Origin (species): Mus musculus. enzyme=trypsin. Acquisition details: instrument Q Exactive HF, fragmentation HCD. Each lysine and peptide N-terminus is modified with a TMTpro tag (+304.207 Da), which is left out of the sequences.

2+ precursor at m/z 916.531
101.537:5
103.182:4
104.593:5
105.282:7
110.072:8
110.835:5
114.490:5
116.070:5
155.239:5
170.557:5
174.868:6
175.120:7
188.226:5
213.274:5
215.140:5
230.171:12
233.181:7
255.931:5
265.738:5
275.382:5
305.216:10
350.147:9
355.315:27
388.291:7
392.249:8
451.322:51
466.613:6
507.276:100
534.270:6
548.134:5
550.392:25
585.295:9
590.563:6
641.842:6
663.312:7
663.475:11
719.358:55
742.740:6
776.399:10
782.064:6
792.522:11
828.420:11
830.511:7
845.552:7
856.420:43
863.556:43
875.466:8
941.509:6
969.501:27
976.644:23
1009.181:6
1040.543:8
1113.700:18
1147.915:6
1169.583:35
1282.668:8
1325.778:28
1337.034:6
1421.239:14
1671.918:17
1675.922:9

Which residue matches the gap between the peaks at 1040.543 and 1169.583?
The gap is 129.040, which matches glutamate (E), residue mass 129.043.

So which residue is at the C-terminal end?
K (lysine).

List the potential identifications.
#1 SDPDHLAELVK	99%

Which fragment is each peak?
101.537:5 ?
103.182:4 ?
104.593:5 ?
105.282:7 ?
110.072:8 imm H
110.835:5 ?
114.490:5 ?
116.070:5 ?
155.239:5 ?
170.557:5 ?
174.868:6 ?
175.120:7 ?
188.226:5 ?
213.274:5 ?
215.140:5 ?
230.171:12 ?
233.181:7 ?
255.931:5 ?
265.738:5 ?
275.382:5 ?
305.216:10 whole tag
350.147:9 internal PDH
355.315:27 ?
388.291:7 ?
392.249:8 b1
451.322:51 y1
466.613:6 ?
507.276:100 b2
534.270:6 internal PDHLA
548.134:5 ?
550.392:25 y2
585.295:9 b8(2+)
590.563:6 ?
641.842:6 b9(2+)
663.312:7 internal PDHLAE
663.475:11 y3
719.358:55 b4
742.740:6 ?
776.399:10 ?
782.064:6 ?
792.522:11 y4
828.420:11 a5
830.511:7 ?
845.552:7 y5-18
856.420:43 b5
863.556:43 y5
875.466:8 ?
941.509:6 a6
969.501:27 b6
976.644:23 y6
1009.181:6 ?
1040.543:8 b7
1113.700:18 y7
1147.915:6 ?
1169.583:35 b8
1282.668:8 b9
1325.778:28 y9
1337.034:6 ?
1421.239:14 ?
1671.918:17 ?
1675.922:9 ?

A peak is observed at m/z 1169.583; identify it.
m/z 1169.583 is b8: the first 8 residues (SDPDHLAE), charge 1+.